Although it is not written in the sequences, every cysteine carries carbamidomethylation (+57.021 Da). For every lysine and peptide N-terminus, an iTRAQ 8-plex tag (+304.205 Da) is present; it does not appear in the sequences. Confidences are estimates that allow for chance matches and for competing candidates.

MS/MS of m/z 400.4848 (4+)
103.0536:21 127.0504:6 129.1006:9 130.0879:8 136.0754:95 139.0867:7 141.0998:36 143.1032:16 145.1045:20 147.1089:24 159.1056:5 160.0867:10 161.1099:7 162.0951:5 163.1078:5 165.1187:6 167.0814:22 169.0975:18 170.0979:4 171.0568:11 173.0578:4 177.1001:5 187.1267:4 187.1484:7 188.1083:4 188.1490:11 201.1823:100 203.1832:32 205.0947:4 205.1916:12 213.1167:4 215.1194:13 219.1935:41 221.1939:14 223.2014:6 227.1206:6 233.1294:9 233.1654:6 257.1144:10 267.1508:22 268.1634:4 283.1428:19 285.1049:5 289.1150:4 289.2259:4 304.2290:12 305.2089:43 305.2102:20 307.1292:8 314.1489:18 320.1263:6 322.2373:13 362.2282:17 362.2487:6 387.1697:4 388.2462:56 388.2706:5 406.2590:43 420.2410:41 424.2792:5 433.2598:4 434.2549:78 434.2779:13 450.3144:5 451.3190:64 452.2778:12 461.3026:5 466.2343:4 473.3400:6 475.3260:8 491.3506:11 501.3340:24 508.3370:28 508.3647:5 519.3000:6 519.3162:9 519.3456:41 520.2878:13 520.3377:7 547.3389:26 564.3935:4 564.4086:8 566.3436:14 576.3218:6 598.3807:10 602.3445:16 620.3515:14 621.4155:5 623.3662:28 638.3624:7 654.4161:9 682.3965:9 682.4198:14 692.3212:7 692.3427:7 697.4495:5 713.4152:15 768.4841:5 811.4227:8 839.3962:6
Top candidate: TIYFFGDK
Posterior probability: 90%
Chemical formula: C63[13C]14H115N15[15N]2O19; Intensity explained: 24%; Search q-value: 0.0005; Precursor neutral mass: 1597.910 Da; Order not fixed by the main ion series: none
Fragment ions: {"imm. Y": 136.0754, "whole tag": 305.2102, "int. FGD": 320.1263, "b1+": 406.2590, "y1+": 451.3190, "a2+": 491.3506, "b2-H2O+": 501.3340, "b2+": 519.3456, "y2+": 566.3436, "y3+": 623.3662, "a3+": 654.4161, "b3+": 682.3965}

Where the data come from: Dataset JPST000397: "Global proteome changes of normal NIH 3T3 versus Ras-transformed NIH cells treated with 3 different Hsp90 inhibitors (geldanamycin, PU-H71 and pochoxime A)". This one is from Mus musculus. Sample details: material: cultured fibroblast cells; time: 24 h treatment; medium: DMEM with 10% fetal bovine serum; mixed in run: normal NIH-3T3 and Ras-transformed NIH-3T3 cells treated with vehicle (DMSO), geldanamycin, PU-H71 or pochoxime A. The digest was prepared with trypsin. Instrument = TripleTOF 5600.